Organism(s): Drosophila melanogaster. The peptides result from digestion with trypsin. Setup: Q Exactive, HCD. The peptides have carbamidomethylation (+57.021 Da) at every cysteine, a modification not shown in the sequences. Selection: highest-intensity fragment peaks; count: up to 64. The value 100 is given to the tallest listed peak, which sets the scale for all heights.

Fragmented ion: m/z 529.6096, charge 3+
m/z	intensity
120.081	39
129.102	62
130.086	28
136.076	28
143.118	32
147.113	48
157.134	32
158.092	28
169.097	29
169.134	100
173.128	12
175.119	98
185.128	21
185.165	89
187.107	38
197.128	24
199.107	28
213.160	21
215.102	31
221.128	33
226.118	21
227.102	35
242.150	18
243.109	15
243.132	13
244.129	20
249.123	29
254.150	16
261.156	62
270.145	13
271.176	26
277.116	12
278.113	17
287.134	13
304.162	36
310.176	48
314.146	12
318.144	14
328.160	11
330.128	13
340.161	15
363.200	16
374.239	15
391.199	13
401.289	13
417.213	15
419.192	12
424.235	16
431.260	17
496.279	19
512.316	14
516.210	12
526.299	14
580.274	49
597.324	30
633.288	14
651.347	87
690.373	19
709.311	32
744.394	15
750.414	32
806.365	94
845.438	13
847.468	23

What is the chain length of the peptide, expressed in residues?
The peptide has 15 residues.

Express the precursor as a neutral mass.
Using (m/z − 1.00728) × 3, the mass is 1585.807 Da.

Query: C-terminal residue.
Arginine, written R.

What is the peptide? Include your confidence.
IVGANAAALPEFEER
Match confidence: 0.99

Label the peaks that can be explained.
- 175.12: y1
- 304.16: y2
- 580.27: y4
- 709.31: y5
- 806.37: y6
- 213.16: b2
- 526.30: b6
- 158.09: y1-NH3
- 287.13: y2-NH3
- 651.35: b8-NH3
- 185.17: a2
- 243.11: internal-GAN
- 314.15: internal-GANA
- 328.16: internal-ANAA
- 120.08: immonium F
Likely interfering peptide: VDTFTSVYK (2+, m/z 530.27): y1 147.11, b2 215.10, y2 310.18, y4 496.28, y5 597.32, y6 744.39, y7 845.44